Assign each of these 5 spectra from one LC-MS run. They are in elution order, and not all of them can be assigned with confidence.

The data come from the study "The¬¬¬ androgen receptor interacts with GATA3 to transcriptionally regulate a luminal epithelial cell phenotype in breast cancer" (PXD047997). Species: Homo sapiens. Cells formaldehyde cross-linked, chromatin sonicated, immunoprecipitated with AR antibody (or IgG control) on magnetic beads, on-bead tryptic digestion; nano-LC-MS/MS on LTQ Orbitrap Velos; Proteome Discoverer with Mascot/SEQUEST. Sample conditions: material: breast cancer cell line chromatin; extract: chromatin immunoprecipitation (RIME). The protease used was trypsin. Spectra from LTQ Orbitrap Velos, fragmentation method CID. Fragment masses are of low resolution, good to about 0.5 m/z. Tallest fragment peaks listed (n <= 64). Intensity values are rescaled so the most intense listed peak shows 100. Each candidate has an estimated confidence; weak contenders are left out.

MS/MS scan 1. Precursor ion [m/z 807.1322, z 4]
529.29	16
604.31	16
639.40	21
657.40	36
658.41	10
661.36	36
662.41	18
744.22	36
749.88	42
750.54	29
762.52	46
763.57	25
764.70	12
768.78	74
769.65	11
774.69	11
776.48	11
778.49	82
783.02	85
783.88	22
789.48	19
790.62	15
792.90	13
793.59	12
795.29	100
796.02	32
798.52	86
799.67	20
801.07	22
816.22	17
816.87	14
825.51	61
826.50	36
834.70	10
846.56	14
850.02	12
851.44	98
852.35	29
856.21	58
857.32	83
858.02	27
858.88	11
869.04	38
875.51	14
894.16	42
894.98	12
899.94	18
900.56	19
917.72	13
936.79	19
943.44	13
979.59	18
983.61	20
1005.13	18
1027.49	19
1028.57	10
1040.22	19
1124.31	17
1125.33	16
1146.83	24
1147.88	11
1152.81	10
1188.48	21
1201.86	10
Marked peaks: 604.31 (y(6)) | 661.36 (y(7) +G) | 762.52 (y(8) +T) | 1040.22 (y(21)++) | 1124.31 (y(23)++ +PA) | 749.88 (y(23)+++) | 1152.81 (y(24)++ +G) | 857.32 (y(27)+++ +PAP) | 529.29 (b(5)) | 657.40 (b(7) +GA) | 825.51 (b(9) +PA) | 979.59 (b(11) +PG) | 1146.83 (b(24)++) | 639.40 (b(7)-H2O) | 768.78 (y(24)+++ or y(25)-H3PO4+++) | 783.02 (prec-H3PO4++++) | 658.41 (b(7) isotope) | 662.41 (y(7) isotope) | 763.57 (y(8) isotope) | 826.50 (b(9) isotope)
Best match: TGQLEGAPAPGPAAS[Phospho]PQTLDHSGATATGGASELK
Probability correct: 75%

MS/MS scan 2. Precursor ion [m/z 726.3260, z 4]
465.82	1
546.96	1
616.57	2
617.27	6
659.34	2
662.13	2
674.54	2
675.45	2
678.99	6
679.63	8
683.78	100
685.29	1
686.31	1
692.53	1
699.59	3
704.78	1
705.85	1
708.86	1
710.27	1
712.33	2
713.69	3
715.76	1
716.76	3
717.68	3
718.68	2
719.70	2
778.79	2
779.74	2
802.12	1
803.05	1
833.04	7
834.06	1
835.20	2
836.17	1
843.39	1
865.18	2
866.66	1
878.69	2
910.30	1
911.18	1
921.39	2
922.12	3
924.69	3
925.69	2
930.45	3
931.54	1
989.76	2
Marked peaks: 930.45 (y(8)) | 924.69 (y(16)++) | 931.54 (y(8) isotope)
Best match: GDPHYSFNHPFSINN[Deamidated]LMSSSEQQHK
Probability correct: 30%
Runners-up: GDPHYSFNHPFSIN[Deamidated]NLMSSSEQQHK (30%); GDPHYSFN[Deamidated]HPFSINNLMSSSEQQHK (20%)

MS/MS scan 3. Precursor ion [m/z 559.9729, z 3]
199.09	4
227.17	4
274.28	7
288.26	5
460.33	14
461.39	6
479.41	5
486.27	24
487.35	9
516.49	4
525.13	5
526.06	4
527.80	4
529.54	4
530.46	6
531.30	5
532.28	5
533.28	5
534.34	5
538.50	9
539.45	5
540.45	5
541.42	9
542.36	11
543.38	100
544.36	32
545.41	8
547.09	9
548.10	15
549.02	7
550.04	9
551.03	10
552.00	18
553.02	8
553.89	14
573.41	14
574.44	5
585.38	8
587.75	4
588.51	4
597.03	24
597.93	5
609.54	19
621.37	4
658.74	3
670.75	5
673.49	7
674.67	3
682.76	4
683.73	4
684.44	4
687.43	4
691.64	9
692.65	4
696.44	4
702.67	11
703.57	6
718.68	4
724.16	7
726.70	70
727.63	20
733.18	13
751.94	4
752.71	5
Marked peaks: 274.28 (y(2) +VR) | 486.27 (y(4) +PD) | 585.38 (y(5) +V) | 684.44 (y(6) +V) | 551.03 (y(10)++) | 726.70 (y(13)++ +SE[Cation:Na]I) | 227.17 (b(2) +LI) | 597.03 (b(11)++) | 538.50 (b(10)-H2O++) | 487.35 (y(4) isotope)
Best match: LISEILSESVVPDVR, carrying a sodium ion in place of a proton (+21.982 Da) at an undetermined site
Probability correct: 90%

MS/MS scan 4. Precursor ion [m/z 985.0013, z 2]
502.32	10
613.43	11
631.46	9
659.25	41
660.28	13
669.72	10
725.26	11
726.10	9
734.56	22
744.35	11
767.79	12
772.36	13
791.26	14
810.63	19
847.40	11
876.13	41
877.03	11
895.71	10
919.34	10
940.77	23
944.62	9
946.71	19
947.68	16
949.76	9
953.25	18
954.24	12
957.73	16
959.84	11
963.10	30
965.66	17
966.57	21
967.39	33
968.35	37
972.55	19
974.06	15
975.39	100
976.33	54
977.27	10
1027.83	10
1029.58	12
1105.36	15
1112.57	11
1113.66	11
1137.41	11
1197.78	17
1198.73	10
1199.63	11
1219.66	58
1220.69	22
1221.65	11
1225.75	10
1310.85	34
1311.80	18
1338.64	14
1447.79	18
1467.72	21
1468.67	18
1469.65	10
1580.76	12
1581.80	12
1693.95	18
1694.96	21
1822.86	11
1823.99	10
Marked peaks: 502.32 (y(4)) | 631.46 (y(5) +E) | 1197.78 (y(10)) | 1310.85 (y(11) +L) | 1447.79 (y(12) +D[Cation:Na]) | 810.63 (y(14)++ +TA) | 876.13 (y(15)++ +M) | 949.76 (y(16)++ +F) | 659.25 (b(6)) | 772.36 (b(7) +L) | 1112.57 (b(10) +PNE) | 1225.75 (b(11) +L) | 1338.64 (b(12) +I) | 1467.72 (b(13) +E) | 1580.76 (b(14) +L) | 1693.95 (b(15) +L) | 1822.86 (b(16) +E) | 613.43 (y(5)-H2O) | 744.35 (a(7)) | 660.28 (b(6) isotope) | 1198.73 (y(10) isotope) | 1311.80 (y(11) isotope) | 1468.67 (b(13) isotope) | 1581.80 (b(14) isotope) | 1694.96 (b(15) isotope) | 1823.99 (b(16) isotope)
Best match: AFMTADLPNELIELLEK, carrying a sodium ion in place of a proton (+21.982 Da) at an undetermined site
Probability correct: 90%

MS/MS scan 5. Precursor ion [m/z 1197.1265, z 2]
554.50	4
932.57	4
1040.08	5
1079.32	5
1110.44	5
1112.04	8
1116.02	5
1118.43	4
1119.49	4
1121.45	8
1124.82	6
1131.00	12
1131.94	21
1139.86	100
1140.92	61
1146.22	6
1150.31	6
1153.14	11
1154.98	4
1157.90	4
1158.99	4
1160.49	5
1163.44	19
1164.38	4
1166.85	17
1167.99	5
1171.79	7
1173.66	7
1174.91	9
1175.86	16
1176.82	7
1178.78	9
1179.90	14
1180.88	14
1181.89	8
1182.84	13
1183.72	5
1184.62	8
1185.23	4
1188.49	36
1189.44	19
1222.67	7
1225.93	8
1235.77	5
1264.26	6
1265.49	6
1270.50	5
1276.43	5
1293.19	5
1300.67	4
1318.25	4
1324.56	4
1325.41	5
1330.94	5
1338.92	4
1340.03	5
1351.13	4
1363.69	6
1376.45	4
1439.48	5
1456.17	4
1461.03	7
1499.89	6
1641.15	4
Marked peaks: -
Best match: unassigned